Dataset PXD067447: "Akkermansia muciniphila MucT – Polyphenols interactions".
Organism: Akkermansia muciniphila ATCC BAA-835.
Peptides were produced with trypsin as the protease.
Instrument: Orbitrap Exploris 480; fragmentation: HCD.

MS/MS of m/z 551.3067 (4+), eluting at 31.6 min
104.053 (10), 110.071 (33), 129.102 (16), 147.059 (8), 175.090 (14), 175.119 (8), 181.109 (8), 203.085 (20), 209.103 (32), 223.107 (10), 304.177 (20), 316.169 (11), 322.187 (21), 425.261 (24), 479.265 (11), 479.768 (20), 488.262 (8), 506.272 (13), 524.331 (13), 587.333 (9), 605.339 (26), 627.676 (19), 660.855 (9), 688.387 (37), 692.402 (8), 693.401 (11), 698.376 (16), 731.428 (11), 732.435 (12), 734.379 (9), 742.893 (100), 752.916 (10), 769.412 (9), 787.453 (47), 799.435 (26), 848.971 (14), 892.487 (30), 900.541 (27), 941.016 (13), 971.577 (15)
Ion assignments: 175.119: y1 +R, 425.261: y3 +HL, 524.331: y4 +V, 698.376: y5 +C[Propionamide], 769.412: y6 +A, 742.893: y12(2+), 799.435: y13(2+) +L, 848.971: y14(2+) +V, 892.487: y15(2+) +S, 941.016: y16(2+) +P, 627.676: y16(3+), 209.103: b2 +HA, 322.187: b3 +L, 506.272: b5 +PS, 605.339: b6 +V, 660.855: b12(2+), 752.916: b14(2+) +LA, 734.379: y12-NH3(2+), 304.177: b3-H2O, 488.262: b5-H2O, 587.333: b6-H2O, 181.109: a2, 110.071: imm H
Proposed peptide: HALPSVLPDRFSLAC[Propionamide]VHLR - very likely
Formula: C99H160N30O25S
Calculated monoisotopic mass: 2201.1892 Da
Backbone bonds with an ion: 12 of 18
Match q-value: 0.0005
Taxon: Akkermansia muciniphila